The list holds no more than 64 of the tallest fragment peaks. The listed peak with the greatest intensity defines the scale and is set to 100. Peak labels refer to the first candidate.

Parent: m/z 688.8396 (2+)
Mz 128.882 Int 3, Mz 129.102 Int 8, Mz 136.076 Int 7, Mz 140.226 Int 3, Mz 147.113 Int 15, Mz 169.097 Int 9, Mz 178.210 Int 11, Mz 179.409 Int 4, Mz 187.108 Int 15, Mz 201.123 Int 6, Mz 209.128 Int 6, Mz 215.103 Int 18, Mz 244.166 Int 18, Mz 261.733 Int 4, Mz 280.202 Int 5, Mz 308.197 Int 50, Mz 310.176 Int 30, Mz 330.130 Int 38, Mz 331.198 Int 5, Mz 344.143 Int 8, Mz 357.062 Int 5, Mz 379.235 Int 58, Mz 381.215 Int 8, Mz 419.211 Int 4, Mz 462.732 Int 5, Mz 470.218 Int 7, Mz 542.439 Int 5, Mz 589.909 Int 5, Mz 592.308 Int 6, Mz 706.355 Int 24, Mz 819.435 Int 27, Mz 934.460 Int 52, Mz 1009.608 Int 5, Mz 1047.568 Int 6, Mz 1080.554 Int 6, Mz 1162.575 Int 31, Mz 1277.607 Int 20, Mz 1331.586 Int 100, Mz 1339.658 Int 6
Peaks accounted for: 147.11: y1; 244.17: y2; 331.20: y3; 592.31: y5; 706.36: y6; 819.44: y7; 934.46: y8; 1162.58: y10; 1277.61: y11; 215.10: b2; 330.13: b3; 129.10: y1-H2O; 187.11: a2
Peptide matches:
1. VDDLDLNFNSPK (99%)
Chemical formula: C60H93N15O22; Mass error: +2.0 ppm; Intensity explained: 43%; Source protein: Proline dehydrogenase (LOC113503213, A0A7E5WJN1); Location: 26-37; Organism: Trichoplusia ni; Observed mass: 1375.665 Da; Order not fixed by the main ion series: F8-N9

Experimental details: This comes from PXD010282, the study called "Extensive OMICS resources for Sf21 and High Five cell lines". Organisms in this study: Spodoptera frugiperda and Trichoplusia ni. Cleaved with trypsin. Note that fragments of known charge are reported as if singly charged.